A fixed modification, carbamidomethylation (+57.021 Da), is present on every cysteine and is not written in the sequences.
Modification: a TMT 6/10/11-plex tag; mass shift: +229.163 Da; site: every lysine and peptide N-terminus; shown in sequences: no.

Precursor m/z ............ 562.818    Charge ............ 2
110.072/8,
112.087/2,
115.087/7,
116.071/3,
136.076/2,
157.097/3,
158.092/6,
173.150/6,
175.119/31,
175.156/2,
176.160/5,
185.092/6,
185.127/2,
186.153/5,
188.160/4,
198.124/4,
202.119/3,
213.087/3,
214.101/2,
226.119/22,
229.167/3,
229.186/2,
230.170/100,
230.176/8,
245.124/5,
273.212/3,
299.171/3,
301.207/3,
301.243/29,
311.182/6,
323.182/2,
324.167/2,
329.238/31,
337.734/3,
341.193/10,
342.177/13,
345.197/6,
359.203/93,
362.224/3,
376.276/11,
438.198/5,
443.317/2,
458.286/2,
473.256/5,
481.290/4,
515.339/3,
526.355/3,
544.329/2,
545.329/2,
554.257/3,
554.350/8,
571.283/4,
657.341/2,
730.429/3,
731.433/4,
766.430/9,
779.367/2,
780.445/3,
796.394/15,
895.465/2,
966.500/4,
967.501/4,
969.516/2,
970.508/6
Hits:
1) VPQPDPSR (confidence 90%)
Formula: C46[13C]4H82N13[15N]O15
Intensity explained: 73%
Backbone bonds with an ion: 4 of 7
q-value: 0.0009
Precursor neutral mass: 1123.621 Da
Labelled peaks: immonium R-NH3 at 112.087, PS-CO internal at 157.097, y1-NH3 at 158.092, y1 at 175.119, PS internal at 185.092, PQ-CO internal at 198.124, PD internal at 213.087, PQ internal at 226.119, cleaved tag at 230.170, y2-NH3 at 245.124, a1 at 301.243, b1 at 329.238, y3-H2O at 341.193, y3-NH3 at 342.177, y3 at 359.203, PQPD internal at 438.198, a3 at 526.355, y5-NH3 at 554.257, b3 at 554.350, y5 at 571.283, b5 at 766.430, y7-NH3 at 779.367, y7 at 796.394

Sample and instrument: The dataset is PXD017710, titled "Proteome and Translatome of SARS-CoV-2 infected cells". Derived from Homo sapiens. The proteins were cleaved with trypsin. Tandem mass spectra were obtained on Q Exactive HF by means of HCD fragmentation.